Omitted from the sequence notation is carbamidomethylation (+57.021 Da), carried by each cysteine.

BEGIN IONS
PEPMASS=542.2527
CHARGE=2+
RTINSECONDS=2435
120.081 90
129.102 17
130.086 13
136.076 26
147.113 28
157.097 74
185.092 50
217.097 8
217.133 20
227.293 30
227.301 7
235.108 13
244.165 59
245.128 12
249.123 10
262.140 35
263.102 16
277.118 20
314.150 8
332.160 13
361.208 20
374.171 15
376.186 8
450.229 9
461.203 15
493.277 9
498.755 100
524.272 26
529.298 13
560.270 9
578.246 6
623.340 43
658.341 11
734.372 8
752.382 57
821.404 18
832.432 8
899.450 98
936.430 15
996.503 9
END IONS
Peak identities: immonium F (120.08) | y1-H2O (129.10) | y1-NH3 (130.09) | immonium Y (136.08) | y1 (147.11) | a2 (235.11) | y2 (244.17) | b2 (263.10) | y5 (529.30) | y6 (658.34) | y7 (821.40) | y8 (936.43)
Top candidate: FDYEGLDPK 99%
Elemental formula: C50H70N10O17; Calculated monoisotopic mass: 1082.4920 Da; Precursor error: -1.1 ppm; Share of listed intensity explained: 30%; Bonds covered: 6 of 8; Source protein: Phosphoglucomutase-like protein 5 (PGM5, Q15124); Residues: 433-441; Order not fixed by the main ion series: G5-D7
Likely interfering peptide: SPFEVYVDK, 2+, precursor 542.27. Ions: b2 (185.09) | y2 (262.14) | b3 (332.16) | y3 (361.21) | b4 (461.20) | y4 (524.27) | b5 (560.27) | y5 (623.34) | y6 (752.38) | y7 (899.45) | y8 (996.50)

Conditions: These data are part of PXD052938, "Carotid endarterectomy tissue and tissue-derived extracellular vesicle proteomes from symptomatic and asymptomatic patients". Species of origin: Homo sapiens. The sample was digested using trypsin. Instrument = Orbitrap Exploris 480; fragmentation = HCD.